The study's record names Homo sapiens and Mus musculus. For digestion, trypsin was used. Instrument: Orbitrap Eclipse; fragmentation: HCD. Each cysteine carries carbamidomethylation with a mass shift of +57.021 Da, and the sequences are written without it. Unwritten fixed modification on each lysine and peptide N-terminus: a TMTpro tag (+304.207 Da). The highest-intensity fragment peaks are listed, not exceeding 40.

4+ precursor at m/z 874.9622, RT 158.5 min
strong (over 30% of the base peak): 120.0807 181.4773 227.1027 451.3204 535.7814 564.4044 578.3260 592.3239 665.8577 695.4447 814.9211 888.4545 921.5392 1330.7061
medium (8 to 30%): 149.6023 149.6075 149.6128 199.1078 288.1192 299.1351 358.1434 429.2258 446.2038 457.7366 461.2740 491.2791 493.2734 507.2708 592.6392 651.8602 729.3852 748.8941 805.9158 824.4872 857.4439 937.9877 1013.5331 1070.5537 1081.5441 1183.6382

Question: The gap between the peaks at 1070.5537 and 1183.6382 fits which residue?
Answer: gap=113.0845; residue=leucine or isoleucine (L/I); residue mass=113.0841

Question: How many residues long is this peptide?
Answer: Residues: 27.

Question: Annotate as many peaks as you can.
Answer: 451.3204 y1, 665.8577 b10++, 592.3239 b3, 921.5392 y5, 535.7814 b8++, 814.9211 b13++, 888.4545 b14++, 564.4044 y2, 695.4447 y3, 227.1027 int(EP), 1330.7061 b10, 120.0807 F immonium, 457.7366 b6++, 729.3852 b4, 1183.6382 b9, 507.2708 b7++, 1013.5331 b7, 429.2258 b5++, 299.1351 int(PSN), 446.2038 int(FPSN), 199.1078 int(EP-CO), 358.1434 int(PEM), 857.4439 b5, 491.2791 b2, 824.4872 y4, 748.8941 b12-H2O++, 288.1192 int(TAD), 937.9877 b15++, 1070.5537 b8, 1081.5441 b18++, 461.2740 y5++, 805.9158 b13-H2O++

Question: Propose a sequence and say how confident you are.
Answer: GETHQGVGLFPSNFVTADLTAEPEMIK
Match confidence: 99%

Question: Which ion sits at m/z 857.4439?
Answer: The annotation at m/z 857.4439 is b5, which stands for the first 5 residues (GETHQ), charge 1+.

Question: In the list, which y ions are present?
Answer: y1, y2, y3, y4 and y5.

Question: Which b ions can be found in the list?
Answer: b2, b3, b4, b5, b6, b7, b8, b9, b10, b13, b14, b15 and b18.

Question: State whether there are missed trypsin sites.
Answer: Zero missed sites.